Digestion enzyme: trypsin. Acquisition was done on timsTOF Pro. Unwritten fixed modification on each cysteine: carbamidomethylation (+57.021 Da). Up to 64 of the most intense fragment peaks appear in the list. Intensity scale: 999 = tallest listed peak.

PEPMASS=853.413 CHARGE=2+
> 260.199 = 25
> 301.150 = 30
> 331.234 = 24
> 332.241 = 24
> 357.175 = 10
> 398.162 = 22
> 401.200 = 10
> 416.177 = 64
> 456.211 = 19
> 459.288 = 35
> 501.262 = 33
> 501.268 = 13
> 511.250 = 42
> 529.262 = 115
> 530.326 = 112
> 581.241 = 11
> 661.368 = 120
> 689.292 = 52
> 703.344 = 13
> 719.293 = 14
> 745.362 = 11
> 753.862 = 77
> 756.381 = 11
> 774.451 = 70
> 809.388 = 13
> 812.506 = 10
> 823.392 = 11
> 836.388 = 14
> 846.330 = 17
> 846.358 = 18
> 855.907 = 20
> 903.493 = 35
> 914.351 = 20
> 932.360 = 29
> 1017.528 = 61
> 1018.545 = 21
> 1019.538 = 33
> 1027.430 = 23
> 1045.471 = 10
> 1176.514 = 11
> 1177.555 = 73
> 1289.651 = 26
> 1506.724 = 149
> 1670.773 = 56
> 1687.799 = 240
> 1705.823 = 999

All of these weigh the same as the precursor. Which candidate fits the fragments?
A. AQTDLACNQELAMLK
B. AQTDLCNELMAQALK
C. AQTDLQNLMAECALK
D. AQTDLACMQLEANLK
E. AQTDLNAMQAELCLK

Answer: B
Matches among the b and y ions: 8 for A, 19 for B, 9 for C, 8 for D and 8 for E.

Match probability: 99%
Annotation: y2 at 260.20, b3 at 301.15, y3 at 331.23, internal NEL at 357.18, b4-H2O at 398.16, b4 at 416.18, y4 at 459.29, a5 at 501.27, b5-H2O at 511.25, b5 at 529.26, y5 at 530.33, y6 at 661.37, b6 at 689.29, y12^2 at 703.34, y13-NH3^2 at 745.36, y13^2 at 753.86, y7 at 774.45, y14-NH3^2 at 809.39, y8 at 903.49, b8-H2O at 914.35, b8 at 932.36, y9 at 1017.53, b9 at 1045.47, b10 at 1176.51, y10 at 1177.56, y13 at 1506.72, precursor at 1705.82